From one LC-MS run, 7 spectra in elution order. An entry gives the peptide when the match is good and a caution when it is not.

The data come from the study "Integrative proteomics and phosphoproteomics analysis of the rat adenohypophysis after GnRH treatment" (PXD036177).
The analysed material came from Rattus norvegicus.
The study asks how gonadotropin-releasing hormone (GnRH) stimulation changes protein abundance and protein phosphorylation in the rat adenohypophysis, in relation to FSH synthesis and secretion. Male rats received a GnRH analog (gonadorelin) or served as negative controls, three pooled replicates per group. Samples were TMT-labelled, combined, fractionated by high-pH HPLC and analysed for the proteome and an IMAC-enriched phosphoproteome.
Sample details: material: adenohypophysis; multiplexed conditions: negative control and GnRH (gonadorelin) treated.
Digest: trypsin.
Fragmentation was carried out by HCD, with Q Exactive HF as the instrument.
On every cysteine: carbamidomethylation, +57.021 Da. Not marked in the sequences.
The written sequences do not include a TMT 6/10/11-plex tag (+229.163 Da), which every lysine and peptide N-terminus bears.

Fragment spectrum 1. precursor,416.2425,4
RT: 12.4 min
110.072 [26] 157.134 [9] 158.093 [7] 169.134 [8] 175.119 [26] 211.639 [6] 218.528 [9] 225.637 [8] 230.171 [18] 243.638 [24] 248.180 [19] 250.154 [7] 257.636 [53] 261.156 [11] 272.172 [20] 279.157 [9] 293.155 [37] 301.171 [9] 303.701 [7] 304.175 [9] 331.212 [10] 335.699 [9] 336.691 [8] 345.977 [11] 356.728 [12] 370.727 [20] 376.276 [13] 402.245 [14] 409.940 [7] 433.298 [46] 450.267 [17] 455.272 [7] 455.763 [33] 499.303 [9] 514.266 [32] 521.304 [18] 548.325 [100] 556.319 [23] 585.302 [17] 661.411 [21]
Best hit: unidentified
Neutral mass: 1660.941 Da

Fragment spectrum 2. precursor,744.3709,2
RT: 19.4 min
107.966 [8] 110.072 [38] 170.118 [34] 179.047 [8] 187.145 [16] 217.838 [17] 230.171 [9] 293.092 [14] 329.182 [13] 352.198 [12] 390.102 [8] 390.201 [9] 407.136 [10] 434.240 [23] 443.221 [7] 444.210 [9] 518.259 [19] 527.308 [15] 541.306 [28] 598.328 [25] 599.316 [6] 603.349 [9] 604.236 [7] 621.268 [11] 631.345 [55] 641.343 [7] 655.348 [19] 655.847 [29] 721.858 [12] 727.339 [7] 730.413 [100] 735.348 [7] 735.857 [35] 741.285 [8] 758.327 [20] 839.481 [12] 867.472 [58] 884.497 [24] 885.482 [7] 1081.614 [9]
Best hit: no peptide assigned
Neutral mass: 1486.727 Da

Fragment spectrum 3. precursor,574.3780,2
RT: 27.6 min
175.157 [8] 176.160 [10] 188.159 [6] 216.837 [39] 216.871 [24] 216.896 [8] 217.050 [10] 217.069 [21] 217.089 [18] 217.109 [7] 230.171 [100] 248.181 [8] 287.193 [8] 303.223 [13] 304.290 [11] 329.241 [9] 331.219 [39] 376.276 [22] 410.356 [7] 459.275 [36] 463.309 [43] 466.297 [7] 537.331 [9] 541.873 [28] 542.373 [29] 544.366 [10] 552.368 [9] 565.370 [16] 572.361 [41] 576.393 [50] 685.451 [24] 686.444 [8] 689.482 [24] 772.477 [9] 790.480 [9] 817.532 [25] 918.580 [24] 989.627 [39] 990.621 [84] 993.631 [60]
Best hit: no peptide assigned
Neutral mass: 1146.741 Da

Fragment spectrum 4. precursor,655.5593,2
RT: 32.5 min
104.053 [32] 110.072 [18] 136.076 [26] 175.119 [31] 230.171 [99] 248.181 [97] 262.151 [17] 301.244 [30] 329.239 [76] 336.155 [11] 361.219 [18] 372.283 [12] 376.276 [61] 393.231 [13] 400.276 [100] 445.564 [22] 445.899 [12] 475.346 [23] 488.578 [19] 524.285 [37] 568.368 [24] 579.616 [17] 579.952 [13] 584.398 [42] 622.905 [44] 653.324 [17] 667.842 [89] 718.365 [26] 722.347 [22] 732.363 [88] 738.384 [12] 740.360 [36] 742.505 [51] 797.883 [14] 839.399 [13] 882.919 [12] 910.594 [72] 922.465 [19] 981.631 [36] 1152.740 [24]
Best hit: no confident match
Neutral mass: 1309.104 Da

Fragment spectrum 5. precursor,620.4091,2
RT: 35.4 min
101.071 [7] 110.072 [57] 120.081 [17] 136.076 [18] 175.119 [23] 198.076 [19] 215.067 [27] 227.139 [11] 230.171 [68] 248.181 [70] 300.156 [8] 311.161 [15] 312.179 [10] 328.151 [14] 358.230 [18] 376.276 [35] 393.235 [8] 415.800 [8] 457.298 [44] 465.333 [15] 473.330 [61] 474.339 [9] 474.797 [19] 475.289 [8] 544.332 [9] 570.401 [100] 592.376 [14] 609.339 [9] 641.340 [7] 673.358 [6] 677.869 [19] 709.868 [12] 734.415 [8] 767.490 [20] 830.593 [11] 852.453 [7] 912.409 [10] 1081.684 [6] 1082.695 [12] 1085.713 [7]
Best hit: none found
Neutral mass: 1238.804 Da

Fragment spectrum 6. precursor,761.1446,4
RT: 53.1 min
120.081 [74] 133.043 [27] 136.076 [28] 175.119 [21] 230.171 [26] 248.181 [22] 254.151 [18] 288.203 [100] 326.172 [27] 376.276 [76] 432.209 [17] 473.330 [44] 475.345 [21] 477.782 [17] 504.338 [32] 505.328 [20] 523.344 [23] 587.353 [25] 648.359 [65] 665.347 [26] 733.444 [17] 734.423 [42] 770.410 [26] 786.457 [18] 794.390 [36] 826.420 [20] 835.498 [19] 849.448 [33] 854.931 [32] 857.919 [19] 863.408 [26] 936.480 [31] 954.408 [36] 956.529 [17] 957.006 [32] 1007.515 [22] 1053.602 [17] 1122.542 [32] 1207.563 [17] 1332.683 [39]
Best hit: no confident match
Neutral mass: 3040.549 Da

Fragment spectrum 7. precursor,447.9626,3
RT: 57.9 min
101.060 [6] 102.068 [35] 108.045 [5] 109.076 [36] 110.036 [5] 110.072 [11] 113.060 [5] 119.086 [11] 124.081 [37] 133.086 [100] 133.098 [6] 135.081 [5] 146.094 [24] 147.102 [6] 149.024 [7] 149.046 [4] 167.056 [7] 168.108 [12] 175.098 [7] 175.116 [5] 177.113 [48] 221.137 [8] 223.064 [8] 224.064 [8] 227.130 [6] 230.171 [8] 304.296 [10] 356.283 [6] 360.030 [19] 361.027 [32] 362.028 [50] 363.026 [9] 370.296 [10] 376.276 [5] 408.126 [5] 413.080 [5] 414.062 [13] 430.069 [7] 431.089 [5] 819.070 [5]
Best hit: unknown
Neutral mass: 1340.866 Da